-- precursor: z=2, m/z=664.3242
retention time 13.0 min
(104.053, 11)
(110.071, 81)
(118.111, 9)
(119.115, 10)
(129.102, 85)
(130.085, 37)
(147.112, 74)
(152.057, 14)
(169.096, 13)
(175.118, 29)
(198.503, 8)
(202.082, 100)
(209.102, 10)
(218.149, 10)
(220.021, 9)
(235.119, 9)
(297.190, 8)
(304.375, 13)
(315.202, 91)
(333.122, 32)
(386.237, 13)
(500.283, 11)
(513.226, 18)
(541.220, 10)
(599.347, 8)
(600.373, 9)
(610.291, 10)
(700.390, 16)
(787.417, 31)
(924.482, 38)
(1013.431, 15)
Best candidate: SNMAHSTVNAPAK
Chance of being right: 99%
Molecular formula: C54H90N18O19S | Mass error: -0.9 ppm | Matched intensity: 86% | Cleavages seen: 11 of 12 | Precursor neutral mass: 1326.634 Da
Fragment ions: y1+ at 147.112, y2+ at 218.149, y3+ at 315.202, y4+ at 386.237, y5+ at 500.283, y6+ at 599.347, y7+ at 700.390, y8+ at 787.417, y9+ at 924.482, b2+ at 202.082, b3+ at 333.122, b5+ at 541.220, b10+ at 1013.431, y1-H2O+ at 129.102, y1-NH3+ at 130.085, y3-H2O+ at 297.190, a5+ at 513.226, AP internal at 169.096, AH internal at 209.102, M immonium at 104.053, H immonium at 110.071

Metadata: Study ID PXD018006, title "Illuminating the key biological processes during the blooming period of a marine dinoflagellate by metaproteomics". The sample was prepared from Prorocentrum donghaiense. Conditions of this sample: material: cells (field phytoplankton); setting: coastal sea, dinoflagellate bloom area; extract: tryptic peptides, high-pH reversed-phase fraction. enzyme=trypsin. Tandem mass spectra were obtained on Q Exactive HF by means of HCD fragmentation.